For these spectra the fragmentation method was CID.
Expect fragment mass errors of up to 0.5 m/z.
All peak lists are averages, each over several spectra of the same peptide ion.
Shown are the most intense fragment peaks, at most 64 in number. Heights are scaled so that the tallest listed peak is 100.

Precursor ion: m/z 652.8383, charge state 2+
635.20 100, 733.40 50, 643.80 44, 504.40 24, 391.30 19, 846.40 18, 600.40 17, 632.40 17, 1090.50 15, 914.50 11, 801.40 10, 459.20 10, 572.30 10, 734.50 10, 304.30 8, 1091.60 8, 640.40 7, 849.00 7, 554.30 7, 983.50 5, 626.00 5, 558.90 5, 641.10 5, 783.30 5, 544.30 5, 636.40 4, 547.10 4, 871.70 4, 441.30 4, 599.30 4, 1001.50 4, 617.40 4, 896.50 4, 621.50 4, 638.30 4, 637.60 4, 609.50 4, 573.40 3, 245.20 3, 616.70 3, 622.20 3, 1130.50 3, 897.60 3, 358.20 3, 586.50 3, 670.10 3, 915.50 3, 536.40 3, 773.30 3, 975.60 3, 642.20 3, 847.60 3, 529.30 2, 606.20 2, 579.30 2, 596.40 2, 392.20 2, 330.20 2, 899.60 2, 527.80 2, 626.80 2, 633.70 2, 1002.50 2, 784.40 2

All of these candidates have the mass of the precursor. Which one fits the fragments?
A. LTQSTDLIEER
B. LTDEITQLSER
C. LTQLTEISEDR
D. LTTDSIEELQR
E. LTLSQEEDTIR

Best fit: B

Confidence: confident, 99%
Annotation:
304.30,y2
330.20,b3
391.30,y3
392.20,y3+i
441.30,b4-18
459.20,b4
504.40,y4
544.30,a5
554.30,b5-18
572.30,b5
573.40,b5+i
632.40,y5
643.80,p-18(2+)
733.40,y6
734.50,y6+i
801.40,b7
846.40,y7
847.60,y7+i
896.50,b8-18
914.50,b8
915.50,b8+i
975.60,y8
983.50,b9-18
1001.50,b9
1002.50,b9+i
1090.50,y9
1091.60,y9+i
1130.50,b10